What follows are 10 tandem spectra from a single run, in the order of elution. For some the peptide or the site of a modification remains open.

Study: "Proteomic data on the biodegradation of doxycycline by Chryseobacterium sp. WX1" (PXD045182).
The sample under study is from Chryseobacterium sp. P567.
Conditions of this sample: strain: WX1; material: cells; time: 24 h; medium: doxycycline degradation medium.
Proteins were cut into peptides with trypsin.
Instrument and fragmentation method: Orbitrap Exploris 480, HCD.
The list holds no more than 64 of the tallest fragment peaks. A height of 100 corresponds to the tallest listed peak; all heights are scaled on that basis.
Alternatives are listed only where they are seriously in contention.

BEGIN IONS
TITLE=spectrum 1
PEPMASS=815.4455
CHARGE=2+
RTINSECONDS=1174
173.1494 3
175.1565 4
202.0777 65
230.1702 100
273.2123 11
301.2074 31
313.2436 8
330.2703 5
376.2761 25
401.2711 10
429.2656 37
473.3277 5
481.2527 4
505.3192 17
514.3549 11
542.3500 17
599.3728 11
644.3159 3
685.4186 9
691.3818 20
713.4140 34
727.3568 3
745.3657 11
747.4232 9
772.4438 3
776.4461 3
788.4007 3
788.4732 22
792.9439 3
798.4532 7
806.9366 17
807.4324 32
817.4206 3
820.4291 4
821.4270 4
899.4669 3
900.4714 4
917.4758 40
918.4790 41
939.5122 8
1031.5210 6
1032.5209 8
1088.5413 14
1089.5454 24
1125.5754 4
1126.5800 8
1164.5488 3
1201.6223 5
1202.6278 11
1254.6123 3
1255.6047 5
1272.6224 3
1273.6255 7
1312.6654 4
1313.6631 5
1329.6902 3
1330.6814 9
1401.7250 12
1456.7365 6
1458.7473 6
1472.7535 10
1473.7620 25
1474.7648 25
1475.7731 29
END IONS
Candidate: [+229.1629]-AQIGNPEGEEK[+229.1629], very strong
Fragment assignments: 230.17: tag ion, 273.21: a1+, 301.21: b1+, 376.28: y1+, 401.27: a2+, 429.27: b2+, 505.32: y2+, 514.35: a3+, 542.35: b3+, 599.37: b4+, 685.42: a5+, 691.38: y4+, 713.41: b5+, 806.94: p-NH3++, 807.43: p-NH3++ isotope, 820.43: y5+, 899.47: y6-H2O+, 917.48: y6+, 918.48: y6+ isotope, 939.51: b7+, 1031.52: y7+, 1088.54: y8+, 1125.58: b9+, 1201.62: y9+, 1254.61: b10+, 1255.60: b10+ isotope, 1312.67: y10-NH3+, 1313.66: y10-NH3+ isotope, 1329.69: y10+

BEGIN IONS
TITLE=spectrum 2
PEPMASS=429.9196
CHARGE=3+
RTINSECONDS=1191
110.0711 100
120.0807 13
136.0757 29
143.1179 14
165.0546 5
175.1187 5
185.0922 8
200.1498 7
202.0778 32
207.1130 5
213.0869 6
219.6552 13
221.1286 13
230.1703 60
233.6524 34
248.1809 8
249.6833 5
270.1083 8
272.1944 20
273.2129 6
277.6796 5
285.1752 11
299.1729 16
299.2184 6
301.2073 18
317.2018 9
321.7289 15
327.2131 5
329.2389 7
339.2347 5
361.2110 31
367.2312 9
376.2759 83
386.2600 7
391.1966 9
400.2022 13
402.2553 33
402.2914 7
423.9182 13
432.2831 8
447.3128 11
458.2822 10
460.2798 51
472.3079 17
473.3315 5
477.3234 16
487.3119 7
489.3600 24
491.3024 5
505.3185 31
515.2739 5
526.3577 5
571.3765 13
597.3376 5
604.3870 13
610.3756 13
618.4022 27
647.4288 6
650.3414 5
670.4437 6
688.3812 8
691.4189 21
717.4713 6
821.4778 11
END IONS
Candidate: [+229.1629]-MVHSDLK[+229.1629], very strong
Fragment assignments: 110.07: imm H, 230.17: tag ion, 299.17: b3++, 361.21: b1+, 376.28: y1+, 391.20: b5-H2O++, 400.20: b5++, 423.92: p-H2O+++, 432.28: a2+, 460.28: b2+, 489.36: y2+, 597.34: b3+, 604.39: y3+, 691.42: y4+

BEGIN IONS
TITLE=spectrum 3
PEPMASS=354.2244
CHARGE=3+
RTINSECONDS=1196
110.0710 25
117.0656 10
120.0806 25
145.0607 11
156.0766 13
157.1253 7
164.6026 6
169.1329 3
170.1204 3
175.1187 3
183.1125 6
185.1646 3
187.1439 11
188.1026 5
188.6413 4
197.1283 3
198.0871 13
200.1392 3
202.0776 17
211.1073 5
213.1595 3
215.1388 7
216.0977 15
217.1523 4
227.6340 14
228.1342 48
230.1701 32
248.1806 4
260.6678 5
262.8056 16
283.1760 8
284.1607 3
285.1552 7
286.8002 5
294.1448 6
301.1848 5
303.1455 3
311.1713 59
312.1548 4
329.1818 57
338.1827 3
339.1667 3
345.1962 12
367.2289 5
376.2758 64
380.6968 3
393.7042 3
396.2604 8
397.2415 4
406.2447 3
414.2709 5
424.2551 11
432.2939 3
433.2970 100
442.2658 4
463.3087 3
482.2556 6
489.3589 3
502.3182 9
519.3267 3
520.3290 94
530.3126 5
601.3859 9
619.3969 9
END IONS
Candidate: LNTLVSGK[+229.1629], very strong
Fragment assignments: 117.07: internal SG-CO, 145.06: internal SG, 185.16: internal LV-CO, 187.14: internal TL-CO, 188.10: internal NT-CO, 188.64: y1++, 197.13: internal TL-H2O, 198.09: internal NT-H2O, 200.14: a2+, 211.11: b2-NH3+, 213.16: internal LV, 215.14: internal TL, 216.10: internal NT, 217.15: y2++, 228.13: b2+, 230.17: tag ion, 260.67: y3++, 301.18: a3+, 311.17: b3-H2O+, 312.15: b3-NH3+, 329.18: b3+, 376.28: y1+, 414.27: a4+, 424.26: b4-H2O+, 433.30: y2+, 442.27: b4+, 502.32: y3-H2O+, 520.33: y3+, 601.39: y4-H2O+, 619.40: y4+

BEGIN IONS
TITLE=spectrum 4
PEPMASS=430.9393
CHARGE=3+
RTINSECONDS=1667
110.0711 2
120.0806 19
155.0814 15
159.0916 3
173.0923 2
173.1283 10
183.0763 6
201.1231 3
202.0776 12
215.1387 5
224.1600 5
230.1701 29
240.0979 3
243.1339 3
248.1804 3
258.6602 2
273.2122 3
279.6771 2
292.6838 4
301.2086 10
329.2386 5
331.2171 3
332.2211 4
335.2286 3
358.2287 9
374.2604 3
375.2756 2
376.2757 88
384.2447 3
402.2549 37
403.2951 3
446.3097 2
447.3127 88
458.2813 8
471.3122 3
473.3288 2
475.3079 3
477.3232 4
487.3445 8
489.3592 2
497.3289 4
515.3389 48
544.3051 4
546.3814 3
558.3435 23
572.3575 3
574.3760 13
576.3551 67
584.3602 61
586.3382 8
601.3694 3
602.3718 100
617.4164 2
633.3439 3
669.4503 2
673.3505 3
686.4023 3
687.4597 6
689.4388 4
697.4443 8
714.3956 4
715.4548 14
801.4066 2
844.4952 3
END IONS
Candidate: [+229.1629]-ATLSIEAK[+229.1629], very strong
Fragment assignments: 173.13: internal LS-CO, 201.12: internal LS, 215.14: internal TL, 224.16: y2++, 230.17: tag ion, 243.13: internal IE, 273.21: a1+, 279.68: y3-H2O++, 301.21: b1+, 374.26: a2+, 376.28: y1+, 384.24: b2-H2O+, 402.25: b2+, 447.31: y2+, 487.34: a3+, 497.33: b3-H2O+, 515.34: b3+, 558.34: y3-H2O+, 574.38: a4+, 576.36: y3+, 584.36: b4-H2O+, 602.37: b4+, 687.46: a5+, 689.44: y4+, 697.44: b5-H2O+, 715.45: b5+, 844.50: b6+

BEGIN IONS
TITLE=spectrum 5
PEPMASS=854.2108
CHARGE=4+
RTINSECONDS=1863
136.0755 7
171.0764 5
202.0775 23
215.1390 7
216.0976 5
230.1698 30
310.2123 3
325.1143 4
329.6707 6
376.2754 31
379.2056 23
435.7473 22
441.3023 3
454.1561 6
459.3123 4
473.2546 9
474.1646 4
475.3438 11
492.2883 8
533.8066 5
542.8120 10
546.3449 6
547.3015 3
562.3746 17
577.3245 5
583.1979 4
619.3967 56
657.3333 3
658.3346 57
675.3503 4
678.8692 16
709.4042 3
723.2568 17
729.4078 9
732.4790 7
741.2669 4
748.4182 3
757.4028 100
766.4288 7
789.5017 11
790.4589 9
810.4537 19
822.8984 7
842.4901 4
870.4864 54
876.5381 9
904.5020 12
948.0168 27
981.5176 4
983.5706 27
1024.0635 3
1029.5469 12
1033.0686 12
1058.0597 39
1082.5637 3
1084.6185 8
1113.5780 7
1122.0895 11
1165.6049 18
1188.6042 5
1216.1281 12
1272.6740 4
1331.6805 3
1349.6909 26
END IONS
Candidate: [+229.1629]-AGN[+0.9840]GQVILTSQGYSTK[+229.1629]PSC[+57.0215]ESGIGSVK[+229.1629], strong
Fragment assignments: 136.08: imm Y, 215.14: internal LT, 216.10: internal SQ, 230.17: tag ion, 376.28: y1+, 441.30: internal TK[+229.1629]-H2O, 459.31: internal TK[+229.1629], 473.25: b3+, 474.16: internal PSC[+57.0215]E, 475.34: y2+, 546.34: internal STK[+229.1629], 562.37: y3+, 619.40: y4+, 658.33: b5+, 675.35: y11++, 709.40: internal YSTK[+229.1629], 729.41: a6+, 732.48: y5+, 757.40: b6+, 789.50: y6+, 842.49: a7+, 870.49: b7+, 876.54: y7+, 904.50: y13++, 948.02: y14++, 983.57: b8+, 1024.06: b16-H2O++, 1029.55: y15++, 1033.07: b16++, 1058.06: y16++, 1084.62: b9+, 1113.58: y17-NH3++, 1122.09: y17++, 1165.60: y9+, 1216.13: y19++, 1272.67: y20++, 1331.68: y11-H2O+, 1349.69: y11+

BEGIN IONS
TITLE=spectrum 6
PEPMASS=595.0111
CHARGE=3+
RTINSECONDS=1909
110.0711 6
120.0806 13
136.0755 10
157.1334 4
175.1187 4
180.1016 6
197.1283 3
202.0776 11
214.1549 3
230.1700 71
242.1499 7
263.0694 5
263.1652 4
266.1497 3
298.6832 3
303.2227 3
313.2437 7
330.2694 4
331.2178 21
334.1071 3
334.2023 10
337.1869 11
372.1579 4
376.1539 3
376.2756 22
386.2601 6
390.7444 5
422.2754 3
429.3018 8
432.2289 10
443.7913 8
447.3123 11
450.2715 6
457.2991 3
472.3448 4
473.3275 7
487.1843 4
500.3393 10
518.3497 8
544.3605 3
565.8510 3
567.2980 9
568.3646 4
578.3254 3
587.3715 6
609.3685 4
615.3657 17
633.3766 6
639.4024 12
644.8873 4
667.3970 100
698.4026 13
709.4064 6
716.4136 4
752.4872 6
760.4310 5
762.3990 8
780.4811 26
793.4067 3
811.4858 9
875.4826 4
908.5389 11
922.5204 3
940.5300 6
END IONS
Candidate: [+229.1629]-TPPAAIQLM[+15.9949]D[-18.0106]AAK[+229.1629], strong
Fragment assignments: 230.17: tag ion, 266.15: internal PPA, 303.22: a1+, 331.22: b1+, 337.19: internal PPAA, 376.28: y1+, 429.30: y2-H2O+, 447.31: y2+, 450.27: internal PPAAI, 500.34: y3-H2O+, 518.35: y3+, 578.33: internal PPAAIQ, 615.37: y4+, 639.40: a5+, 667.40: b5+, 698.40: y5-CH4SO+, 752.49: a6+, 762.40: y5+, 780.48: b6+, 811.49: y6-CH4SO+, 875.48: y6+, 908.54: b7+

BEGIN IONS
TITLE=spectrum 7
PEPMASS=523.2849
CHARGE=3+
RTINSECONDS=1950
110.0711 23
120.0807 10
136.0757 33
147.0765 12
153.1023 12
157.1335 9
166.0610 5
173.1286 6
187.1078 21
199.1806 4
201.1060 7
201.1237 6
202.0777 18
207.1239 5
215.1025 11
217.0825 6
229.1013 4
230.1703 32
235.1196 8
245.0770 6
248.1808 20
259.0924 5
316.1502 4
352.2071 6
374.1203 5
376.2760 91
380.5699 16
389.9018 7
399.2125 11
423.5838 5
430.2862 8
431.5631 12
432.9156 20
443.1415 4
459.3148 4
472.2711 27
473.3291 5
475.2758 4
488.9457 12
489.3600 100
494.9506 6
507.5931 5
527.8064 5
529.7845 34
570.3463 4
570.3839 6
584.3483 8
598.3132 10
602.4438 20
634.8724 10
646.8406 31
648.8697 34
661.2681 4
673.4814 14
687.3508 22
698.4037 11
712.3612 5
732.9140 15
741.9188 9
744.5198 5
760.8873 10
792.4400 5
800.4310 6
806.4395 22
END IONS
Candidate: LSDEESYAAILK[+229.1629], very strong
Fragment assignments: 136.08: imm Y, 173.13: a2+, 201.12: b2+, 230.17: tag ion, 316.15: b3+, 374.12: internal DEE, 376.28: y1+, 489.36: y2+, 602.44: y3+, 661.27: b6+, 673.48: y4+, 744.52: y5+

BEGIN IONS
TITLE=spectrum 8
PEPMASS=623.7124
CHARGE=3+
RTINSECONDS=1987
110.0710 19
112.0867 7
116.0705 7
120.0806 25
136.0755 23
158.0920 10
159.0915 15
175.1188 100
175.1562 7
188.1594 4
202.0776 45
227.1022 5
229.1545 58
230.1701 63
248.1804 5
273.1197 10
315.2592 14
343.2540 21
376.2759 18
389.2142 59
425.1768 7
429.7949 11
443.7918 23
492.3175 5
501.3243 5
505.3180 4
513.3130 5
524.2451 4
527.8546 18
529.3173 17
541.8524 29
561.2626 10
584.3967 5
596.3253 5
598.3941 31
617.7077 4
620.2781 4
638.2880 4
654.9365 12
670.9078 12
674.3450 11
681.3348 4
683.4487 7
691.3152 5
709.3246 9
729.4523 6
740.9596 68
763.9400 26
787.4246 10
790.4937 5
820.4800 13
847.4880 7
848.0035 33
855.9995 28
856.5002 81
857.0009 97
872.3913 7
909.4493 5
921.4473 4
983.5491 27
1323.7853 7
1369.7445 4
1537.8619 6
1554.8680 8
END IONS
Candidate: no peptide assigned

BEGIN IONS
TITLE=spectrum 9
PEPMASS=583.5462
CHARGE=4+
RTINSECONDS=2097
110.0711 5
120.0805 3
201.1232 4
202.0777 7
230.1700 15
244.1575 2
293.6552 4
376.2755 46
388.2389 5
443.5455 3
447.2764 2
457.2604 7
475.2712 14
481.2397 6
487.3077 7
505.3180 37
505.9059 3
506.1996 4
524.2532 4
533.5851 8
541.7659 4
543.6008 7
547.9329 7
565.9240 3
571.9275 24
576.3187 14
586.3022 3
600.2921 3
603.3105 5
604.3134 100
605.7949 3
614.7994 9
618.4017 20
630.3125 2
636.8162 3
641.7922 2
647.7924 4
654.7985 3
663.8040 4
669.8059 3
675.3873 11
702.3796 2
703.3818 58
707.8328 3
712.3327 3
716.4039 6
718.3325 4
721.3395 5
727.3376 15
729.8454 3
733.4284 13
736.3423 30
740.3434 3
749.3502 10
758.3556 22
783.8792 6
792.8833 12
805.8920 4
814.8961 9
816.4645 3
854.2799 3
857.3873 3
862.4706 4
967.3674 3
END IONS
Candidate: [+229.1629]-TGSEVIGADATSIEDLEK[+229.1629] with a calcium ion in place of two protons (+37.947 Da) (unlocalised), strong
Fragment assignments: 201.12: internal SI, 230.17: tag ion, 244.16: y2-H2O++, 376.28: y1+, 388.24: b2+, 447.28: a3+, 457.26: b3-H2O+, 475.27: b3+, 487.31: y2-H2O+, 505.32: y2+, 576.32: a4+, 586.30: b4-H2O+, 604.31: b4+, 618.40: y3+, 675.39: a5+, 703.38: b5+, 716.40: y4-NH3+, 729.85: y11++, 733.43: y4+, 749.35: y12-H2O++, 758.36: y12++, 805.89: y13-H2O++, 814.90: y13++, 816.46: b6+, 862.47: y5+

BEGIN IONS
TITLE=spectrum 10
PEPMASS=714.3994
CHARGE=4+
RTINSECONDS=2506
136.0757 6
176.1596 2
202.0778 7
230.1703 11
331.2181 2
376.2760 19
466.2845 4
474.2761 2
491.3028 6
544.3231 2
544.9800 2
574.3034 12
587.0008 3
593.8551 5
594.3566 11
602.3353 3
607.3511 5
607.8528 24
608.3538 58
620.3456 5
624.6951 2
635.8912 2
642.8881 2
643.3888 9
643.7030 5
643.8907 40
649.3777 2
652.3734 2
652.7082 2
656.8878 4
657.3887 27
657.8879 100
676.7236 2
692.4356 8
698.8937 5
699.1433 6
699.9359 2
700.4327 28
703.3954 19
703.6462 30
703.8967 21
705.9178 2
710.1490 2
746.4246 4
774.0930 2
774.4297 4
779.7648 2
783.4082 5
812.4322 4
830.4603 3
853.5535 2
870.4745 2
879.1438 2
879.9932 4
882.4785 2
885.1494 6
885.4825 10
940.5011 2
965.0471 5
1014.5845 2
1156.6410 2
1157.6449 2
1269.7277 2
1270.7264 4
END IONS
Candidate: no confident match